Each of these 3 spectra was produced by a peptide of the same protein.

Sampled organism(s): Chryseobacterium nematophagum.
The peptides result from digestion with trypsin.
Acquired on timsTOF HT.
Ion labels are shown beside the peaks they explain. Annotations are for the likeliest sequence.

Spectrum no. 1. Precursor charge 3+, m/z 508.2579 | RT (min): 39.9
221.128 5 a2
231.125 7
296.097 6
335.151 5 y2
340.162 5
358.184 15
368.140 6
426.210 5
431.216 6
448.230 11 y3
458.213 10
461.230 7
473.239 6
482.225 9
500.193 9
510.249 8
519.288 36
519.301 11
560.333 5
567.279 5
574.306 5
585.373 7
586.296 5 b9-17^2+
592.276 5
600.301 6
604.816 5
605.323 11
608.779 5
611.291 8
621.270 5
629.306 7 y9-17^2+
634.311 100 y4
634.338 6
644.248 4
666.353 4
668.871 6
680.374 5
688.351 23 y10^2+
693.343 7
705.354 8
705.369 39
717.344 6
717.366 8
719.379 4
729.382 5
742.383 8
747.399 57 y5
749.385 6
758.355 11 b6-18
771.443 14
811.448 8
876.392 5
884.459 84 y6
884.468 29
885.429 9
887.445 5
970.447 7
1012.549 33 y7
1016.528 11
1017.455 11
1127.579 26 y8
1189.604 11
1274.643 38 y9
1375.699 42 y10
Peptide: FTFDKHIWIC[Carbamidomethyl]R
P(correct): 0.99

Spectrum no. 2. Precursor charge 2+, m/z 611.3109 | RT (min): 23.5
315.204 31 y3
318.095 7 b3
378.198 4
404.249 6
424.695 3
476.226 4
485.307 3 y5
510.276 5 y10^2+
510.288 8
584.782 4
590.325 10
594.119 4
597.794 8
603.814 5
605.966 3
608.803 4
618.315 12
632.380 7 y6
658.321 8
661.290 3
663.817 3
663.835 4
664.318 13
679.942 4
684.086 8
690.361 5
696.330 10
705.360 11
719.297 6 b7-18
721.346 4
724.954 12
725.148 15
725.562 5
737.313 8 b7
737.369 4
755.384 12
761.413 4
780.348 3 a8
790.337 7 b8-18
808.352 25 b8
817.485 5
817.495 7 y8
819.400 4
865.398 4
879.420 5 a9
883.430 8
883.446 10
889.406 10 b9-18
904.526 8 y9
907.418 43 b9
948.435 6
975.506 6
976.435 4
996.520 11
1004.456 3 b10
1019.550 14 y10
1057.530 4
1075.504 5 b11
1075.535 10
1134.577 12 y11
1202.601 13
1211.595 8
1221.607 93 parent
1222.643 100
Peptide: SDDSGKFAVPAK
P(correct): 0.99

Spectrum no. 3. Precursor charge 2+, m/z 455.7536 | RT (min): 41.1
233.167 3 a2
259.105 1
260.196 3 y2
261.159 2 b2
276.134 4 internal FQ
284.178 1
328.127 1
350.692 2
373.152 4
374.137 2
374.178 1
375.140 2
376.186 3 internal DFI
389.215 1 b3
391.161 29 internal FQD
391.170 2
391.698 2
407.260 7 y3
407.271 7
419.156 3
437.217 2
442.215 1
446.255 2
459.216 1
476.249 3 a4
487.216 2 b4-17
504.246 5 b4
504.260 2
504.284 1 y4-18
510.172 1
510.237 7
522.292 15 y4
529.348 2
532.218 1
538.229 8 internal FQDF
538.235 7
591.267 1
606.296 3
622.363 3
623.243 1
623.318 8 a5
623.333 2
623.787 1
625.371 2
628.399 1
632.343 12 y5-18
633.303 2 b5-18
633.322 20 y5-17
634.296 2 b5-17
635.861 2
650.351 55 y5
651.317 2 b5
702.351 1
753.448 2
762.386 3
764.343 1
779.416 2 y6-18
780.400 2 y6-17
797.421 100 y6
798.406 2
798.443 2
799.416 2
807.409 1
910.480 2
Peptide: IFQDFIK
P(correct): 0.95

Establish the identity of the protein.
Beta sliding clamp (dnaN, A0A3M7TGK3).

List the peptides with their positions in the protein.
SDDSGKFAVPAK (61-72), IFQDFIK (73-79), FTFDKHIWICR (229-239).

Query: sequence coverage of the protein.
Coverage = 30/376 residues = 8%.